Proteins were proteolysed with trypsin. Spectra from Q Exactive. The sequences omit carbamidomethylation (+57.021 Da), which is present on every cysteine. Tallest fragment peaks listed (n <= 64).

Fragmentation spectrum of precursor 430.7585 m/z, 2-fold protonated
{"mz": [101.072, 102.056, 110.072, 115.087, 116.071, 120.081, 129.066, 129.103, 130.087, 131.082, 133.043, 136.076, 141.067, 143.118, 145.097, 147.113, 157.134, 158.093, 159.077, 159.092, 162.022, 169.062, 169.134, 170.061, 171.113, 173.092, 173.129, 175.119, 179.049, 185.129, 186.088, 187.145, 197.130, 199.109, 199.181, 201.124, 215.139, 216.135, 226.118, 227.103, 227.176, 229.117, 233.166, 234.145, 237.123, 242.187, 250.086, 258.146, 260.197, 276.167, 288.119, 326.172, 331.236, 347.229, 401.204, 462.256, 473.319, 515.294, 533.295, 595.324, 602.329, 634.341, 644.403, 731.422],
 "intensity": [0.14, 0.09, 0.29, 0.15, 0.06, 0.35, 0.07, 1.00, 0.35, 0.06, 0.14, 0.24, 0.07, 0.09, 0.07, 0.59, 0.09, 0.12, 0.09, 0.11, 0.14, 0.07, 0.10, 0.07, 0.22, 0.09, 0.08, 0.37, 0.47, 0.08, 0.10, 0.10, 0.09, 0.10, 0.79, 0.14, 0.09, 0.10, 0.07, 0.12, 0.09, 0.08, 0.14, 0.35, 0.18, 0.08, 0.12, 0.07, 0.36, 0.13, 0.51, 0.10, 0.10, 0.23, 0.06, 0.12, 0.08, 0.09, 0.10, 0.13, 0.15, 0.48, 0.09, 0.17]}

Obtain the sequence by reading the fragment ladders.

The uncharged mass of the precursor at m/z 430.7585 (2+) is 859.502 Da.

y series read C-terminus first; origin at water plus a proton (19.018):
y1 147.113: +128.095 = K
y2 234.145: +87.032 = S
y3 347.229: +113.084 = L/I
y4 462.256: +115.027 = D
y5 533.295: +71.039 = A
y6 634.341: +101.046 = T
Final y -> MH+: 226.17 = maybe L/I + L/I

Partial sequence: {226.17}TADLSK. Read L as L or I.

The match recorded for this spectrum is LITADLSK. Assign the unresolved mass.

226.17 Da is LI, whose residues add up to 226.168.
Whole peptide: calculated 859.501 Da, measured 859.502.

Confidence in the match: 99%
Labelled peaks: y1-H2O = 129.103, a2 = 199.181, y1 = 147.113, internal-TAD = 288.119, y6 = 634.341, y2 = 234.145, y1-NH3 = 130.087, y3 = 347.229, y4 = 462.256, y2-H2O = 216.135, y5 = 533.295, b2 = 227.176, y5-H2O²⁺ = 258.146, internal-ITAD = 401.204